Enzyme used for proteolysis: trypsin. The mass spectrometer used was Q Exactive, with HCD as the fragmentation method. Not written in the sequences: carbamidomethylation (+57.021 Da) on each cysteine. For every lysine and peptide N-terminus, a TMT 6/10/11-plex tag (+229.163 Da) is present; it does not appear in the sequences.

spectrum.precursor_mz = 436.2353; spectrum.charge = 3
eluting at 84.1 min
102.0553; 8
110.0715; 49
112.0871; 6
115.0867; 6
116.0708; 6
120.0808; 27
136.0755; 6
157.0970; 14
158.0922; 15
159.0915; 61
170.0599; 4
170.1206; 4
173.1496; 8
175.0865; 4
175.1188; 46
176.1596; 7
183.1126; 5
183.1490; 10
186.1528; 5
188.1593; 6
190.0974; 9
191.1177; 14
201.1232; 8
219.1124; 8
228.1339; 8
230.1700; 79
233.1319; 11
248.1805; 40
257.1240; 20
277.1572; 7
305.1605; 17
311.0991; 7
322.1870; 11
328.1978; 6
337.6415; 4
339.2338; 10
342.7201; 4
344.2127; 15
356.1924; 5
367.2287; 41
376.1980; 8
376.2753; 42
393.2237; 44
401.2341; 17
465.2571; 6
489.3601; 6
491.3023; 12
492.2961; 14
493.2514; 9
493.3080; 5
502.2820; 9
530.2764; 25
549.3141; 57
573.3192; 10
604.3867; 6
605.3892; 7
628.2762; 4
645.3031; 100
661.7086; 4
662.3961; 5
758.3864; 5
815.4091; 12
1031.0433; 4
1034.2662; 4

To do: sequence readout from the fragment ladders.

For the precursor at m/z 436.2353 in charge state 3+, the neutral mass is 1305.684 Da.

y series, C-terminal end first, starting from the mass of water plus a proton (19.018):
y1 175.1188: +156.1010 = R
y2 322.1870: +147.0682 = F
y3 393.2237: +71.0367 = A
y4 492.2961: +99.0724 = V
y5 549.3141: +57.0180 = G
y6 662.3961: +113.0820 = L/I
Delta (MH+ - last y): 644.30 = unidentified residues

b ladder as read from the N-terminus, with a proton (1.007) as the base:
b1 344.2127: +343.2054 = N with the terminal +229.16
b2 401.2341: +57.0214 = G
b3 530.2764: +129.0423 = E
b4 645.3031: +115.0267 = D
b5 758.3864: +113.0833 = L/I
b6 815.4091: +57.0227 = G

It matches NGEDLGVAFR, which is 1305.688 Da by calculation. The masses do not tell L from I, so that choice is not read from the ladders.

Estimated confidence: secure, 99%
Peaks accounted for: 102.0553 (imm(E)), 112.0871 (imm(R-NH3)), 120.0808 (imm(F)), 157.0970 (internal GV), 158.0922 (y1-NH3), 175.1188 (y1), 191.1177 (internal AF-CO), 219.1124 (internal AF), 228.1339 (internal GVA), 230.1700 (whole tag), 305.1605 (y2-NH3), 322.1870 (y2), 344.2127 (b1), 376.1980 (y3-NH3), 393.2237 (y3), 401.2341 (b2), 492.2961 (y4), 502.2820 (a3), 530.2764 (b3), 549.3141 (y5), 628.2762 (b4-NH3), 645.3031 (b4), 662.3961 (y6), 758.3864 (b5), 815.4091 (b6)